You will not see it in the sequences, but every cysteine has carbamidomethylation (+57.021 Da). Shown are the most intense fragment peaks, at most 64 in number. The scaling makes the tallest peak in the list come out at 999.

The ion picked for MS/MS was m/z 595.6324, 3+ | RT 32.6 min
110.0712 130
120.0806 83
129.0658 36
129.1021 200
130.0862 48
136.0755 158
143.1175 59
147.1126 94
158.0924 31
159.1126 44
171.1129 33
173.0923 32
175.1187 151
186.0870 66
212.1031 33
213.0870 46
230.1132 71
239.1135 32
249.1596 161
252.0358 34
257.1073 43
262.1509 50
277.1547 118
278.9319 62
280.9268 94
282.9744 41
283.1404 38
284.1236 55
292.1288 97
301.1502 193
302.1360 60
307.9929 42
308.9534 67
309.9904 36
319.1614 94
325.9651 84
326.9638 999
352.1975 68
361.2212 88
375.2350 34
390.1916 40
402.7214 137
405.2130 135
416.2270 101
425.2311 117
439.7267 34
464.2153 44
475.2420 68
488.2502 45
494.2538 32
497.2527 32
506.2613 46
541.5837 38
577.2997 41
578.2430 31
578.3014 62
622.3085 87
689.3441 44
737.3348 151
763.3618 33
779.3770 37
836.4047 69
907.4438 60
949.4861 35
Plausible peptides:
  VKNHNADVAVDFYHR (99%)
PTMs: none | Monoisotopic mass: 1783.8754 Da | Mass error: -0.0 ppm | Cleavages seen: 7 of 14 | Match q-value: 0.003 | Measured neutral mass: 1783.875 Da | Order taken from the database: V1-D7, Y13-H14
Peak identities:
y(1): 175.12
y(3): 475.24
y(4): 622.31
y(5): 737.33
y(6): 836.40
y(7): 907.44
b(7): 779.38
b(7)^2+: 390.19
b(8)^2+: 439.73
b(9): 949.49
y(1)-NH3: 158.09
imm. H: 110.07
imm. F: 120.08
imm. Y: 136.08

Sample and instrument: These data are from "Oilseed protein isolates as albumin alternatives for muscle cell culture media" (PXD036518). The study tests bulk oilseed protein isolates from rapeseed, cottonseed and soybean as cheap replacements for recombinant albumin in serum-free media for bovine muscle stem cells. The isolates were characterized by shotgun proteomics to relate their protein composition to their function in culture. Sample conditions: organism: Brassica napus; material: rapeseed protein isolate; extract: alkaline extraction, acid precipitation, soluble at pH 7.2, ultrafiltration 3 kDa. Digestion: trypsin. Fragmentation: HCD; instrument: Orbitrap Exploris 480.